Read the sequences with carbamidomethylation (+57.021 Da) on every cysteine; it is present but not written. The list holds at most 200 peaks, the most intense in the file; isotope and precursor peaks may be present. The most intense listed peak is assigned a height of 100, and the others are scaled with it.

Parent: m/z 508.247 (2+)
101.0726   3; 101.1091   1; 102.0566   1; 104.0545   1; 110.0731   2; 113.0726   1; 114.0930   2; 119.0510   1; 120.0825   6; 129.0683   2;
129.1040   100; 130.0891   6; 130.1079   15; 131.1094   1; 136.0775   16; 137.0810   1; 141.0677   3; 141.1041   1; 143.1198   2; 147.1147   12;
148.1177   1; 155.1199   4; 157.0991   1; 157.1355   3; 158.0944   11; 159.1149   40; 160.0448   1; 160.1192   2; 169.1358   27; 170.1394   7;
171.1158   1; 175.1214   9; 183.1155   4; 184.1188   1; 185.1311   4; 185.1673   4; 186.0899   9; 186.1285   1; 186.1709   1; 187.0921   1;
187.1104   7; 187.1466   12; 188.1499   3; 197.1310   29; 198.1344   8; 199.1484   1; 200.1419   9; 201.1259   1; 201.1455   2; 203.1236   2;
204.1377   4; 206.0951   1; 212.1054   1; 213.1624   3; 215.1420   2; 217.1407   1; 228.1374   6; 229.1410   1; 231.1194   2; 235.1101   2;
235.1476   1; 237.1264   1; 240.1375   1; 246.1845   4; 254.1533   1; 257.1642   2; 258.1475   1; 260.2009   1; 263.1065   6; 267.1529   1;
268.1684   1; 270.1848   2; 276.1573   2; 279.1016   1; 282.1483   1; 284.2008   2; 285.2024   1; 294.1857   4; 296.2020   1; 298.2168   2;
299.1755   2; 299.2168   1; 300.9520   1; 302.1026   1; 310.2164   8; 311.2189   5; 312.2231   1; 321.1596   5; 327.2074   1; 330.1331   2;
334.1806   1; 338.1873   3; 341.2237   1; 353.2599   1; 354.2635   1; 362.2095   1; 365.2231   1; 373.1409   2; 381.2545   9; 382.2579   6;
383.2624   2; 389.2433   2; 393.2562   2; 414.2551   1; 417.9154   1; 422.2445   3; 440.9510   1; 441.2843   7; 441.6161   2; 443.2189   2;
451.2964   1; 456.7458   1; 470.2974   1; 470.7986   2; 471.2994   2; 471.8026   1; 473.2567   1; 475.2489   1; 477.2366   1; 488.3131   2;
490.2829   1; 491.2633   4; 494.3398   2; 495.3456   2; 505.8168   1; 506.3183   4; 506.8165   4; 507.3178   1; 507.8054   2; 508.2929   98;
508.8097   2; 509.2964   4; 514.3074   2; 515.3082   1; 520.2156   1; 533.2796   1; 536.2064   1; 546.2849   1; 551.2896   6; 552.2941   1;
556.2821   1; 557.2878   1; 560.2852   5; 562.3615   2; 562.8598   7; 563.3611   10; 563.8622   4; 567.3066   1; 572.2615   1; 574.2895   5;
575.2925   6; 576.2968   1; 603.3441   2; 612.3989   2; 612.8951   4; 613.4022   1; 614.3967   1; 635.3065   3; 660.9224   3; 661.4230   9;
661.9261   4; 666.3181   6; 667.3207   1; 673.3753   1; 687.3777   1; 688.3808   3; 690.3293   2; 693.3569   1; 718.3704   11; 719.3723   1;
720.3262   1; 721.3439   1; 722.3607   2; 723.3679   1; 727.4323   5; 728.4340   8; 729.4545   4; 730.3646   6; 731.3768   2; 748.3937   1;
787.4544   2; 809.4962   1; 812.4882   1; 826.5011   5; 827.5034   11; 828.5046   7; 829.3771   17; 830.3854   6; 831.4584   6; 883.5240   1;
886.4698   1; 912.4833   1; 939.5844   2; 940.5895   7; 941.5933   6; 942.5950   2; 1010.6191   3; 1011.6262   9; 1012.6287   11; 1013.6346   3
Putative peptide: SVYDEGAFK
Estimated confidence: 90%
Also possible: none in contention
Modified residues: none; Calculated mass: 1014.4658 Da; Share of listed intensity explained: 28%; Bonds covered: 7 of 8; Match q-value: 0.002; Source protein: GMP synthase [glutamine-hydrolyzing] (guaA, A0A5F0MV55); Position in protein: 59-67; Neutral mass: 1014.479 Da; Residues the ladder does not order: S1-V2
Ions assigned: 101.1091 imm K, 102.0566 imm E, 120.0825 imm F, 129.1040 y1-H2O, 130.0891 y1-NH3, 130.1079 y1-H2O 13C, 131.1094 y1-H2O 13C2, 136.0775 imm Y, 137.0810 imm Y 13C, 147.1147 y1, 148.1177 y1 13C, 159.1149 a2, 160.1192 a2 13C, 187.1104 b2, 294.1857 y2, 365.2231 y3, 422.2445 y4, 533.2796 y5-H2O, 551.2896 y5, 552.2941 y5 13C, 666.3181 y6, 667.3207 y6 13C, 829.3771 y7, 830.3854 y7 13C

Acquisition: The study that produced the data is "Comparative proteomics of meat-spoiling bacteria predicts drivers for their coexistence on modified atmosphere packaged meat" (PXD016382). Sample conditions: material: bacterial cells; medium: meat simulation medium; time: exponential growth phase. The protein sample was treated with trypsin for digestion. Spectra were recorded on Q Exactive HF-X using HCD fragmentation.